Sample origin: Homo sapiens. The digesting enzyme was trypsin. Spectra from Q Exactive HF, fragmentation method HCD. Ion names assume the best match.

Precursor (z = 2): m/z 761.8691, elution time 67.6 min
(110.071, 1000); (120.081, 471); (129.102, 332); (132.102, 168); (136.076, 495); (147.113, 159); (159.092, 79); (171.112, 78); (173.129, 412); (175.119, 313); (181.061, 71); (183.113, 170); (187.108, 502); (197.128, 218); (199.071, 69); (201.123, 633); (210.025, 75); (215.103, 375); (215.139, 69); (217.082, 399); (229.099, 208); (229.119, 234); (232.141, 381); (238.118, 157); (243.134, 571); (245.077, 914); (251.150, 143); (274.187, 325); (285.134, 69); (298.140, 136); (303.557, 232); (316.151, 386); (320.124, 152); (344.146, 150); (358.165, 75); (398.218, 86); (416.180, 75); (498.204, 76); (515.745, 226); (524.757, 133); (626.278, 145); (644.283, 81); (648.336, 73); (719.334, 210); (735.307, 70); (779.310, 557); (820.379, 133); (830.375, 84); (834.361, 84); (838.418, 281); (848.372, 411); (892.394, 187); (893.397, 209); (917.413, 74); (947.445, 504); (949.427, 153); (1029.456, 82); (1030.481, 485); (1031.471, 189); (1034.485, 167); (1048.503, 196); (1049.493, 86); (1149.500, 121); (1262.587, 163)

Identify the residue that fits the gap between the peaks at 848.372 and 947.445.
Taking the difference yields 99.073, in agreement with valine (V), residue mass 99.068.

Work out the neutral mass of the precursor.
From (m/z − 1.00728) × 2 we get 1521.724 Da.

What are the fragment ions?
201.123 is a2+, 243.134 is y2-H2O+, 947.445 is b9+, 1030.481 is b10-H2O+, 120.081 is imm(F), 848.372 is b8+, 316.151 is int(TVD), 229.119 is b2+, 515.745 is b10-H2O++, 1048.503 is b10+, 1031.471 is b10-NH3+, 132.102 is y1+, 1262.587 is b12+, 320.124 is int(DGF), 344.146 is int(VDE), 626.278 is b6-H2O+, 298.140 is int(TVD-H2O), 820.379 is a8+, 524.757 is b10++, 830.375 is b8-H2O+, 644.283 is b6+, 358.165 is y3-H2O+, 416.180 is b8-NH3++

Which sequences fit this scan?
IDGDKDGFVTVDEL 0.99